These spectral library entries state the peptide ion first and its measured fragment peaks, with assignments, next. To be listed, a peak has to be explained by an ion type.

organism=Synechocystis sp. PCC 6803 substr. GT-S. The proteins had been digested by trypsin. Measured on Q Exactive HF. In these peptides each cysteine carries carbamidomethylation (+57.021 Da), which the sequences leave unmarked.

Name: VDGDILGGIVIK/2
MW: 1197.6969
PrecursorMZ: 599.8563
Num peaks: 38
84.081 4 imm. K-NH3
86.097 28 imm. L/I
129.102 6 y1-H2O
130.086 7 y1-NH3
147.113 18 y1
187.107 35 a2
199.180 3 internal IL-CO
201.123 10 internal DI-CO
213.160 4 internal IV
215.102 56 b2
227.175 3 internal IL
228.134 4 internal LGG
229.118 12 internal DI
260.196 15 y2
272.123 11 b3
286.138 8 internal GDI
288.082 20 internal DGD
327.202 14 internal GGIV
341.217 6 internal ILGG
359.265 13 y3
369.140 17 b4-H2O
387.151 51 b4
401.166 24 internal DGDI
472.240 15 a5
472.348 2 y4
482.225 6 b5-H2O
500.235 13 b5
529.370 9 y5
585.324 3 a6
586.392 85 y6
613.317 4 b6
699.475 100 y7
812.560 25 y8
840.446 5 b9
927.587 7 y9
984.608 51 y10
1081.615 2 y11-H2O
1099.636 36 y11
Probability correct: 99%

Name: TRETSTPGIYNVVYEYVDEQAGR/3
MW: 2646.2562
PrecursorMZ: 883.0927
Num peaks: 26
231.098 14 internal ET
232.140 16 y2
278.113 23 internal YN
431.236 15 y4
560.281 26 y5
610.798 29 b11(2+)
651.334 15 b12-H2O(2+)
660.332 56 b12(2+)
660.835 59 b12(2+)+i
675.304 49 y6
676.320 56 b6
709.871 14 b13(2+)
774.376 41 y7
791.399 19 b14(2+)
830.405 20 b8
877.418 31 precursor-NH3(3+)
937.435 62 y8
943.485 48 b9
978.478 35 b17-NH3(2+)
1066.483 61 y9
1106.540 24 b10
1220.584 24 b11
1229.543 100 y10
1319.657 20 b12
1328.612 65 y11
1418.733 22 b13
Probability correct: 99%

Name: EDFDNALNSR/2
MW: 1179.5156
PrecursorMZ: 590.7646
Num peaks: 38
84.045 6 imm. E-H2O
86.097 4 imm. L/I
87.056 2 imm. N
88.040 3 imm. D
102.055 11 a1
120.081 100 imm. F
175.119 11 y1
217.081 11 a2
227.066 22 b2-H2O
230.077 4 internal DN
235.108 12 internal DF-CO
245.076 37 b2
262.151 26 y2
263.102 17 internal DF
301.114 4 internal DNA
359.169 8 y3-NH3
374.134 13 b3-H2O
376.194 67 y3
377.145 6 internal FDN
378.127 4 internal DFD
448.182 3 internal FDNA
460.216 4 y8-NH3(2+)
468.732 3 y8(2+)
472.252 4 y4-NH3
489.277 83 y4
507.169 2 b4
560.315 55 y5
603.201 7 b5-H2O
604.189 6 b5-NH3
657.331 10 y6-NH3
674.240 23 b6-H2O
674.357 52 y6
692.250 2 b6
772.358 14 y7-NH3
789.384 53 y7
919.425 4 y8-NH3
936.452 28 y8
1051.475 5 y9
Probability correct: 99%

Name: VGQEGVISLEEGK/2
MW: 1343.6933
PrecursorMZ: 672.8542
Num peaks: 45
101.071 45 imm. Q
129.102 11 a2
147.113 5 y1
157.097 16 b2
186.087 20 internal GQ
204.134 21 y2
230.113 5 internal QE-CO
257.161 9 a3
258.108 14 internal QE
285.156 49 b3
286.138 6 internal EGV
315.129 17 internal GQE
315.166 9 y3-H2O
333.177 18 y3
386.203 9 a4
396.187 5 b4-H2O
397.171 17 b4-NH3
414.198 23 b4
443.224 4 a5
444.207 6 y4-H2O
453.209 4 b5-H2O
454.193 5 b5-NH3
462.220 21 y4
471.219 15 b5
542.294 7 a6
552.276 3 b6-H2O
553.263 10 b6-NH3
570.289 13 b6
575.303 15 y5
585.804 35 y11-H2O(2+)
594.807 5 y11(2+)
614.808 7 y12-NH3(2+)
623.314 4 y12(2+)
644.327 4 y6-H2O
662.335 81 y6
663.851 6 precursor-H2O(2+)
683.371 5 b7
757.408 4 y7-H2O
775.419 100 y7
874.486 22 y8
931.509 94 y9
1042.541 9 y10-H2O
1060.552 63 y10
1171.582 4 y11-NH3
1245.633 19 y12
Probability correct: 99%

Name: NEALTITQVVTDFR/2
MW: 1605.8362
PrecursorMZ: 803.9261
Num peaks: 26
175.119 11 y1
201.123 5 internal VT
216.098 80 a2
226.082 7 b2-H2O
228.134 5 internal QV
244.093 66 b2
287.135 6 a3
298.102 5 b3-NH3
315.130 98 b3
322.187 37 y2
428.212 20 b4
437.216 7 y3
511.250 31 b5-H2O
529.261 14 b5
538.261 17 y4
624.335 15 b6-H2O
637.329 22 y5
736.398 19 y6
743.390 4 b7
794.916 7 precursor-H2O(2+)
864.457 24 y7
965.505 100 y8
1078.589 50 y9
1179.636 89 y10
1292.721 38 y11
1363.760 21 y12
Probability correct: 99%

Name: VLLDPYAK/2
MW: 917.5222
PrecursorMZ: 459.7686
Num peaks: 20
70.066 14 imm. P
72.081 100 imm. V
84.081 9 imm. K-NH3
86.097 59 imm. L/I
129.102 8 y1-H2O
130.086 5 y1-NH3
136.076 3 imm. Y
147.113 11 y1
185.165 76 a2
213.160 32 b2
218.150 7 y2
233.128 3 internal PY-CO
261.124 4 internal PY
332.160 5 internal PYA
381.212 3 y3
410.234 3 y7(2+)
478.266 59 y4
593.292 11 y5
706.376 39 y6
819.459 12 y7
Probability correct: 99%